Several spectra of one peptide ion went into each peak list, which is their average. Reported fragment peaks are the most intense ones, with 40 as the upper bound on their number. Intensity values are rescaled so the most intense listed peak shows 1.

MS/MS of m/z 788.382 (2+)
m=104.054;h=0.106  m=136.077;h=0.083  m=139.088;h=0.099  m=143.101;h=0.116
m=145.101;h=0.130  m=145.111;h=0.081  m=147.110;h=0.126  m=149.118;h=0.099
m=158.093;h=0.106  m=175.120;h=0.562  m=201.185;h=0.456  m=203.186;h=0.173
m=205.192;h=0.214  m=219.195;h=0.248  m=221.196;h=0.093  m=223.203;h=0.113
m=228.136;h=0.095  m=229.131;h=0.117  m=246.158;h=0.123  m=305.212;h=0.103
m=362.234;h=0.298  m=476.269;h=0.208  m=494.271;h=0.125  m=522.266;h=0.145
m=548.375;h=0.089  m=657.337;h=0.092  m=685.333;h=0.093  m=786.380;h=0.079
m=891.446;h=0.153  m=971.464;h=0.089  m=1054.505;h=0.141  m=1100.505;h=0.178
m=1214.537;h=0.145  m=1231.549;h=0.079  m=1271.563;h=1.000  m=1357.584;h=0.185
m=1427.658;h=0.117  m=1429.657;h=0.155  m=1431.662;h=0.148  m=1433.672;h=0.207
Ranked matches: {"(itraq8)-GC(cam)YTGQEMVAR": "very high"}
Modifications: an iTRAQ 8-plex tag on the N-terminus and carbamidomethylation on C2; Intensity explained: 43%; Bond coverage: 9 of 10; From protein: tRNA-modifying protein YgfZ (ygfZ, P0ADE8); Location: 227-237
What each peak is:
m=104.054;h=0.106(Imm-M)  m=136.077;h=0.083(Imm-Y)  m=139.088;h=0.099(unassigned)  m=143.101;h=0.116(unassigned)
m=145.101;h=0.130(unassigned)  m=145.111;h=0.081(unassigned)  m=147.110;h=0.126(unassigned)  m=149.118;h=0.099(unassigned)
m=158.093;h=0.106(y1-NH3)  m=175.120;h=0.562(y1)  m=201.185;h=0.456(unassigned)  m=203.186;h=0.173(unassigned)
m=205.192;h=0.214(unassigned)  m=219.195;h=0.248(unassigned)  m=221.196;h=0.093(unassigned)  m=223.203;h=0.113(unassigned)
m=228.136;h=0.095(unassigned)  m=229.131;h=0.117(y2-NH3)  m=246.158;h=0.123(y2)  m=305.212;h=0.103(intact tag)
m=362.234;h=0.298(b1)  m=476.269;h=0.208(y4)  m=494.271;h=0.125(a2)  m=522.266;h=0.145(b2)
m=548.375;h=0.089(unassigned)  m=657.337;h=0.092(a3)  m=685.333;h=0.093(b3)  m=786.380;h=0.079(b4)
m=891.446;h=0.153(y8)  m=971.464;h=0.089(b6)  m=1054.505;h=0.141(y9)  m=1100.505;h=0.178(b7)
m=1214.537;h=0.145(y10)  m=1231.549;h=0.079(b8)  m=1271.563;h=1.000(unassigned)  m=1357.584;h=0.185(unassigned)
m=1427.658;h=0.117(unassigned)  m=1429.657;h=0.155(unassigned)  m=1431.662;h=0.148(unassigned)  m=1433.672;h=0.207(unassigned)

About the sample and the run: Derived from Escherichia coli. The spectra were recorded with HCD fragmentation.